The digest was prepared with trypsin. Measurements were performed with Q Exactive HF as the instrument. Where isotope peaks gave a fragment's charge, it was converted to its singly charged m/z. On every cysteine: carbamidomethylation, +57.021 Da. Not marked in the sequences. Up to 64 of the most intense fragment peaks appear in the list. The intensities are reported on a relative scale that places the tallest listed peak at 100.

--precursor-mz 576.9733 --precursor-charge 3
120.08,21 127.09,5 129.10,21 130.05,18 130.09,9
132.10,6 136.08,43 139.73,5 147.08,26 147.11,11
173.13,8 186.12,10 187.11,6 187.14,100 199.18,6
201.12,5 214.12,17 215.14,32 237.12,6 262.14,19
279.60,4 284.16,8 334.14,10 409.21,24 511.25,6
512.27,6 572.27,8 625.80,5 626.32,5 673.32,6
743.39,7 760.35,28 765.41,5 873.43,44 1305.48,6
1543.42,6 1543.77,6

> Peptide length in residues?
The peptide is 15 residues long.

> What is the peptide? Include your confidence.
{"TIESVNVIISTYFDK": "99%"}

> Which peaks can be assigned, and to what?
187.14 (a2), 873.43 (y7), 136.08 (imm(Y)), 215.14 (b2), 760.35 (y6), 409.21 (y3), 129.10 (y1-H2O), 120.08 (imm(F)), 262.14 (y2), 214.12 (VN internal), 147.11 (y1), 186.12 (VN-CO internal), 130.09 (y1-NH3), 572.27 (y4), 173.13 (IS-CO internal), 743.39 (b7), 512.27 (b5-H2O), 673.32 (y5), 187.11 (SV internal), 626.32 (b6-H2O), 201.12 (IS internal)

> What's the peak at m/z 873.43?
The ion at m/z 873.43 is y7, corresponding to the last 7 residues (ISTYFDK), charge 1+.

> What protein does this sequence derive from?
Elongation factor 2 (SMACR_00852, A0A8S9A7J5), residues 183 to 197.

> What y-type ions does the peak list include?
y1, y2, y3, y4, y5, y6 and y7.